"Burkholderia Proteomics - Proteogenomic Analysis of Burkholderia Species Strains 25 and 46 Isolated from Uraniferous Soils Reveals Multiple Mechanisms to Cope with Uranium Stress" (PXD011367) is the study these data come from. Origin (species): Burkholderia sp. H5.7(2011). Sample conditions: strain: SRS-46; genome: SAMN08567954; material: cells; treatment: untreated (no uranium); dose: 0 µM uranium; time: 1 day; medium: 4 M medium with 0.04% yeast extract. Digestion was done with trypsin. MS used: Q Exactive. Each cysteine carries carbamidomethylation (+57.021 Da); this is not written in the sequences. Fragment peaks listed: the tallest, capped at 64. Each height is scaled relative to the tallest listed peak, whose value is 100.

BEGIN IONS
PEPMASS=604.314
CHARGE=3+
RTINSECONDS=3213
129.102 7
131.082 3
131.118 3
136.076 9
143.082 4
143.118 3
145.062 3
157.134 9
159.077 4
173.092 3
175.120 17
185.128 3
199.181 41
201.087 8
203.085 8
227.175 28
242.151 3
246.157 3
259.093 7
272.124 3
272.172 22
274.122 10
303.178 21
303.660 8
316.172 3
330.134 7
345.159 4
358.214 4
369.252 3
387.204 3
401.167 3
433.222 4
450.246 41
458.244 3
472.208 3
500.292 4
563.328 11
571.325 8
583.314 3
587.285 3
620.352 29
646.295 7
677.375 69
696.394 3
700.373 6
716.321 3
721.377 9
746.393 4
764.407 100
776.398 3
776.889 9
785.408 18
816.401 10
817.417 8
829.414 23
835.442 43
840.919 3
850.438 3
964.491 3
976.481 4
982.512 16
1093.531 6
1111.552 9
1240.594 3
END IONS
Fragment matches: 175.120 y1, 246.157 y2, 303.178 y3, 450.246 y4, 563.328 y5, 620.352 y6, 677.375 y7, 764.407 y8, 835.442 y9, 982.512 y10, 1111.552 y11, 1240.594 y12, 227.175 b2, 358.214 b3, 500.292 b5, 571.325 b6, 700.373 b7, 829.414 b8, 976.481 b9, 433.222 y4-NH3, 746.393 y8-H2O, 964.491 y10-H2O, 1093.531 y11-H2O, 199.181 a2, 131.082 internal AS-CO, 143.082 internal AA, 145.062 internal SG, 159.077 internal AS, 173.092 internal AE-CO, 201.087 internal AE, 203.085 internal MA, 259.093 internal EE, 272.124 internal AAE, 274.122 internal MAA, 345.159 internal MAAA, 387.204 internal LMAA, 401.167 internal AAEE
Best match: ILMAAAEEFASGGLFGAR 99%
PTMs: none | Elemental formula: C81H127N21O24S | Share of listed intensity explained: 77% | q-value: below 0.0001 | Neutral mass: 1809.920 Da | Order taken from the database: none